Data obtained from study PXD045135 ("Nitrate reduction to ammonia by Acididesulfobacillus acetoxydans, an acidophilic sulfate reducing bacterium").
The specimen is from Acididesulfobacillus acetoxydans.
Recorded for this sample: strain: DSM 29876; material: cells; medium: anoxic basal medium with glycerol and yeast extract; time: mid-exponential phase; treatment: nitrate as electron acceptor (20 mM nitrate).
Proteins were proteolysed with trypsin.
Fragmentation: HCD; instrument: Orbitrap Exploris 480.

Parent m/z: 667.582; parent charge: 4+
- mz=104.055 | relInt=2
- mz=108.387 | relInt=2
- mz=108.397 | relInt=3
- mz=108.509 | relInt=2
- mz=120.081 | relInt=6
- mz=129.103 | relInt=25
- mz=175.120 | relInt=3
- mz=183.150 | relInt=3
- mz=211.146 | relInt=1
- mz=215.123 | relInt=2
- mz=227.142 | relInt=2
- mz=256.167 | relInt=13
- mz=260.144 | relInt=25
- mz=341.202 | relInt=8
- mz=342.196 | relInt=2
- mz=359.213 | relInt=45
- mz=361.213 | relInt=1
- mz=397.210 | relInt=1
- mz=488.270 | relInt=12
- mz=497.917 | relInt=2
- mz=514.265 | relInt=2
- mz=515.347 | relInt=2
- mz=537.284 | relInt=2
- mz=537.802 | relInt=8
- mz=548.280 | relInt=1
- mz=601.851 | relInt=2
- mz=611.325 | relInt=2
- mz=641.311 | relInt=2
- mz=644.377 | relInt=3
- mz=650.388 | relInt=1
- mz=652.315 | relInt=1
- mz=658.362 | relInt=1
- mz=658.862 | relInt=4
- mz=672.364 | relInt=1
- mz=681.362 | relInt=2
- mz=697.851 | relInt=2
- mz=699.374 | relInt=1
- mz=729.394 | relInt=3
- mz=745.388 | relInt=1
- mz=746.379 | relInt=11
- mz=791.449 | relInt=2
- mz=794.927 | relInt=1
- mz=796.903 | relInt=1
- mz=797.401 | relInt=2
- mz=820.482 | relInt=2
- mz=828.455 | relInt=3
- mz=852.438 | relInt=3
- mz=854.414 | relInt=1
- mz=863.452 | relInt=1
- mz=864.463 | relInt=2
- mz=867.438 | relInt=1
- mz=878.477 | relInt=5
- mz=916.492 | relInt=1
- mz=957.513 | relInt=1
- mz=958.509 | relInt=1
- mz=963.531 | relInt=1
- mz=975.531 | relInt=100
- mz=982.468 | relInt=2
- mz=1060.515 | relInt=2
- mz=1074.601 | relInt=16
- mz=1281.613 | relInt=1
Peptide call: ELKEAGAFNDTPLADLDSKDYAQR
Confidence: very likely
Other contenders: none
PTMs: none; Matched intensity: 12%; Bond coverage: 12 of 23; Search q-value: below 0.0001
Peak identities:
- mz=104.055 | relInt=2 | label=unknown
- mz=108.387 | relInt=2 | label=unknown
- mz=108.397 | relInt=3 | label=unknown
- mz=108.509 | relInt=2 | label=unknown
- mz=120.081 | relInt=6 | label=imm(F)
- mz=129.103 | relInt=25 | label=unknown
- mz=175.120 | relInt=3 | label=y1
- mz=183.150 | relInt=3 | label=unknown
- mz=211.146 | relInt=1 | label=unknown
- mz=215.123 | relInt=2 | label=unknown
- mz=227.142 | relInt=2 | label=unknown
- mz=256.167 | relInt=13 | label=unknown
- mz=260.144 | relInt=25 | label=unknown
- mz=341.202 | relInt=8 | label=unknown
- mz=342.196 | relInt=2 | label=unknown
- mz=359.213 | relInt=45 | label=unknown
- mz=361.213 | relInt=1 | label=unknown
- mz=397.210 | relInt=1 | label=unknown
- mz=488.270 | relInt=12 | label=unknown
- mz=497.917 | relInt=2 | label=y13+++
- mz=514.265 | relInt=2 | label=unknown
- mz=515.347 | relInt=2 | label=unknown
- mz=537.284 | relInt=2 | label=y4
- mz=537.802 | relInt=8 | label=unknown
- mz=548.280 | relInt=1 | label=y9++
- mz=601.851 | relInt=2 | label=unknown
- mz=611.325 | relInt=2 | label=unknown
- mz=641.311 | relInt=2 | label=y11++
- mz=644.377 | relInt=3 | label=unknown
- mz=650.388 | relInt=1 | label=unknown
- mz=652.315 | relInt=1 | label=y5
- mz=658.362 | relInt=1 | label=unknown
- mz=658.862 | relInt=4 | label=unknown
- mz=672.364 | relInt=1 | label=unknown
- mz=681.362 | relInt=2 | label=b7-H2O
- mz=697.851 | relInt=2 | label=y12++
- mz=699.374 | relInt=1 | label=b7
- mz=729.394 | relInt=3 | label=unknown
- mz=745.388 | relInt=1 | label=unknown
- mz=746.379 | relInt=11 | label=y13++
- mz=791.449 | relInt=2 | label=unknown
- mz=794.927 | relInt=1 | label=unknown
- mz=796.903 | relInt=1 | label=y14++
- mz=797.401 | relInt=2 | label=y14++ M+1
- mz=820.482 | relInt=2 | label=unknown
- mz=828.455 | relInt=3 | label=unknown
- mz=852.438 | relInt=3 | label=unknown
- mz=854.414 | relInt=1 | label=y15++
- mz=863.452 | relInt=1 | label=unknown
- mz=864.463 | relInt=2 | label=unknown
- mz=867.438 | relInt=1 | label=y7
- mz=878.477 | relInt=5 | label=unknown
- mz=916.492 | relInt=1 | label=unknown
- mz=957.513 | relInt=1 | label=unknown
- mz=958.509 | relInt=1 | label=unknown
- mz=963.531 | relInt=1 | label=unknown
- mz=975.531 | relInt=100 | label=unknown
- mz=982.468 | relInt=2 | label=y8
- mz=1060.515 | relInt=2 | label=unknown
- mz=1074.601 | relInt=16 | label=unknown
- mz=1281.613 | relInt=1 | label=y11
Likely co-fragmented peptide: MKVPSFELQVR (2+), giving 260.14 [b2] | 359.21 [b3] | 644.38 [y5] | 791.45 [y6] | 878.48 [y7] | 975.53 [y8] | 1074.60 [y9]